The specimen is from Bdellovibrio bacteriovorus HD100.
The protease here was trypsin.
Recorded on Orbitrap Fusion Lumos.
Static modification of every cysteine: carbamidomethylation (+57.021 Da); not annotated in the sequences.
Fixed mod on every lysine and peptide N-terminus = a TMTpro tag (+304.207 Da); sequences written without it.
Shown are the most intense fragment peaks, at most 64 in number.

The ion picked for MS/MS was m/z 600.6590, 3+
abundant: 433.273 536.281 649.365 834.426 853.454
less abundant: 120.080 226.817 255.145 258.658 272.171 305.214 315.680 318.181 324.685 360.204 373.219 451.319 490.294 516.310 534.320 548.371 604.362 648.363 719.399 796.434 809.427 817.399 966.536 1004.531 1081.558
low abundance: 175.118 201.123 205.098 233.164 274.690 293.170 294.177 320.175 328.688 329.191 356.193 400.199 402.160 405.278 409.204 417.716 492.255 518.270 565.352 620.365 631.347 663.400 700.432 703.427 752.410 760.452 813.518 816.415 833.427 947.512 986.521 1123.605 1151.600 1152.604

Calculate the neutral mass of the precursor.
The neutral mass is 1798.955 Da, from (m/z − 1.00728) × 3.

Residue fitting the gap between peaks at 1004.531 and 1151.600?
The residue mass of phenylalanine (F) is 147.068, which matches the gap of 147.069.

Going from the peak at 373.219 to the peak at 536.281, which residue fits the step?
Gap: 163.062 | Match: tyrosine (Y) | Residue mass: 163.063

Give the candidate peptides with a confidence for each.
QTNADIGFIYTPR (0.99)

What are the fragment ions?
120.08 imm F
175.12 y1
205.10 int(GF)
255.15 y2-NH3
272.17 y2
305.21 whole tag
318.18 int(IGF)
356.19 y3-NH3
373.22 y3
402.16 int(TNAD)
405.28 a1
433.27 b1
516.31 b2-H2O
518.27 y4-H2O
534.32 b2
536.28 y4
620.37 a3
648.36 b3
649.37 y5
719.40 b4
796.43 y6
816.42 b5-H2O
817.40 b5-NH3
834.43 b5
853.45 y7
947.51 b6
966.54 y8
986.52 b7-H2O
1004.53 b7
1081.56 y9
1123.61 a8
1151.60 b8
1152.60 y10
Looks chimeric with: GLEVGATGFDPK/3 at m/z 600.34, with y1 451.32, y2 548.37, b3 604.36, y3 663.40, b4 703.43, b5 760.45